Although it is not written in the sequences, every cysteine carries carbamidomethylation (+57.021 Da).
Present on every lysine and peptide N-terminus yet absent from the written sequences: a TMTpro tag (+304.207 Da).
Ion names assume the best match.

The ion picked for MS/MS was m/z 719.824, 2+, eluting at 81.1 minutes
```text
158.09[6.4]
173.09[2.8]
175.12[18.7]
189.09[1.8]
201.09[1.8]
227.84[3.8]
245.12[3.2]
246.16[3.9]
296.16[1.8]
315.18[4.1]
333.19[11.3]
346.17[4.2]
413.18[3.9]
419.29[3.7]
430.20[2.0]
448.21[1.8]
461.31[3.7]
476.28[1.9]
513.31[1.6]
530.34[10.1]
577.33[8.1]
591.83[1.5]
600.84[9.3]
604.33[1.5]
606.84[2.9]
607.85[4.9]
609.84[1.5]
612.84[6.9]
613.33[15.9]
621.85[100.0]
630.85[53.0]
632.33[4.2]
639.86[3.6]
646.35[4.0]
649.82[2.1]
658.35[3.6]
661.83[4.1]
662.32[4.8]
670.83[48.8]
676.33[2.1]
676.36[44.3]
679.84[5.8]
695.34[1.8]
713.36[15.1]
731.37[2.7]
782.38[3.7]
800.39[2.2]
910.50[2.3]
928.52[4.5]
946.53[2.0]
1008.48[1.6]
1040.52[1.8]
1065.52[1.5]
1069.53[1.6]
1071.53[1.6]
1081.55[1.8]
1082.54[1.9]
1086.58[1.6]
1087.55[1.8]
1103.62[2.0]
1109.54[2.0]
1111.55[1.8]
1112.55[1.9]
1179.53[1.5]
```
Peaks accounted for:
* 175.12 = y1 +R
* 246.16 = y2 +A
* 333.19 = y3 +S
* 448.21 = y4 +D
* 461.31 = b1 +R
* 158.09 = y1-NH3
* 315.18 = y3-H2O
* 430.20 = y4-H2O
* 713.36 = y7-H3PO4
* 530.34 = b2-H3PO4
* 1008.48 = b6-H3PO4
* 670.83 = parent-H3PO4²⁺
Interpretation: RS[Phospho]PS[Phospho]VDSAR (85%); alternatively RS[Phospho]PSVDS[Phospho]AR (10%)
Too few site-determining ions to place the modification firmly.
Molecular formula: C46[13C]7H94N16[15N]2O24P2
Monoisotopic mass: 1437.6339 Da
Bonds covered: 5 of 8
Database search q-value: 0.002
Neutral mass: 1437.633 Da
Order not shown by the fragments: S2-V5

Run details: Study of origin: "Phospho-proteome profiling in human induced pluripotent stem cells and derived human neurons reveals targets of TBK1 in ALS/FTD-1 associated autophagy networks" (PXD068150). Organism(s): Homo sapiens. Sample details: method: TMTpro 18-plex, Orbitrap HCD MS2. Digest: trypsin. Frag. method: HCD.